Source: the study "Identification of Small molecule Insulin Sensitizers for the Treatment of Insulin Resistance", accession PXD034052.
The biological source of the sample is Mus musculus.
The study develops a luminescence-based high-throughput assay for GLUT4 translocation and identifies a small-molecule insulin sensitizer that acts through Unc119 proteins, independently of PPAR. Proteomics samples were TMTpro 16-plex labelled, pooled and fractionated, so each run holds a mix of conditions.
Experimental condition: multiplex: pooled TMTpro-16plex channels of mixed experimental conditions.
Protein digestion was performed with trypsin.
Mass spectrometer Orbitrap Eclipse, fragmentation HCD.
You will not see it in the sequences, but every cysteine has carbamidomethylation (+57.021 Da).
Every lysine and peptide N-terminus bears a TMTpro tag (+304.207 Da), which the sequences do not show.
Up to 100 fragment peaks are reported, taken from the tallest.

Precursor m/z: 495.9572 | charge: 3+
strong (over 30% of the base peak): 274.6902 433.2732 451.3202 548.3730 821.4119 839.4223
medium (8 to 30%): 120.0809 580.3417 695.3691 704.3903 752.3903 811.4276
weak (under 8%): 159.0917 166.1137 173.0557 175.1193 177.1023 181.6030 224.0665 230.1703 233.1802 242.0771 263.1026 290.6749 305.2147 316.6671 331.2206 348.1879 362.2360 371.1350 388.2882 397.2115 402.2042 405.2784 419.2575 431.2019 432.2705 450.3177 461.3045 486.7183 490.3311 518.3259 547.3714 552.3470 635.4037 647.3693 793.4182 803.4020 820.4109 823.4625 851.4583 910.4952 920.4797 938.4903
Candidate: GAFDGSVPK
Conf.: 0.99
Mods: only the fixed ones; Monoisotopic mass: 1484.8484 Da; Intensity explained: 82%; Bond coverage: 8 of 8; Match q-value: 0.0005; Residues whose order the peaks leave open: none
Ion assignments:
mz,ion
451.32,y1
548.37,y2
274.69,y2(2+)
362.24,b1
433.27,b2
580.34,b3
695.37,b4
752.39,b5
839.42,b6
938.49,b7
821.41,b6-18
920.48,b7-18
405.28,a2
552.35,a3
811.43,a6
910.50,a7
173.06,internal-DG
263.10,internal-FD
120.08,Imm-F
305.21,whole tag